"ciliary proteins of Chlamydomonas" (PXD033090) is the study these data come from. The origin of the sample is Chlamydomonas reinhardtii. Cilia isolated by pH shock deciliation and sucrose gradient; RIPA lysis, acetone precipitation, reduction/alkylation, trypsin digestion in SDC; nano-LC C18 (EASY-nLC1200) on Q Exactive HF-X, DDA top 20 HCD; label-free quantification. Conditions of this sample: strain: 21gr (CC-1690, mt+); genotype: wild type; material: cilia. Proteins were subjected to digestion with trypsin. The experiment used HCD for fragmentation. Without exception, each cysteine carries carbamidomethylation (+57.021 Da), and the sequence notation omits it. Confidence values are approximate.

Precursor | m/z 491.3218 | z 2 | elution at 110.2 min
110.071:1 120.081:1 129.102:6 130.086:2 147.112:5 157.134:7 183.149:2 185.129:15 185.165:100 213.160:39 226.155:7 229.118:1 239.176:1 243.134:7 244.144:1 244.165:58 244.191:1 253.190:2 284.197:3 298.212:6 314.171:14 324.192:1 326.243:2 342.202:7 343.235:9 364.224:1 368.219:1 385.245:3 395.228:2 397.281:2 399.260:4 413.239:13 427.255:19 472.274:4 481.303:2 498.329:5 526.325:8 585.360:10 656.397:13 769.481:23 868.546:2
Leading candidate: LVLALEVPK
Reliability: confident, 99%
Also possible: none
Modifications: none
Chemical formula: C47H84N10O12
Precursor mass error: +2.1 ppm
Matched intensity: 92%
Bonds covered: 8 of 8
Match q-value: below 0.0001
Protein: Dynein-1-beta heavy chain, flagellar inner arm I1 complex (DHC10, Q9MBF8)
Location: 84-92
Protein's organism: Chlamydomonas reinhardtii
Observed mass: 980.629 Da
Stretches of unproven order: none
Peak assignments:
mz,ion
129.102,y1-H2O
130.086,y1-NH3
147.112,y1
157.134,LA-CO internal
185.129,LA internal
185.165,a2
213.160,b2
226.155,y2-H2O
229.118,EV internal
243.134,LE internal
244.165,y2
284.197,VLA internal
298.212,LAL internal
314.171,ALE internal
324.192,LEV-H2O internal
326.243,b3
342.202,LEV internal
343.235,y3
385.245,y7²⁺
397.281,b4
413.239,ALEV internal
427.255,LALE internal
472.274,y4
585.360,y5
656.397,y6
769.481,y7
868.546,y8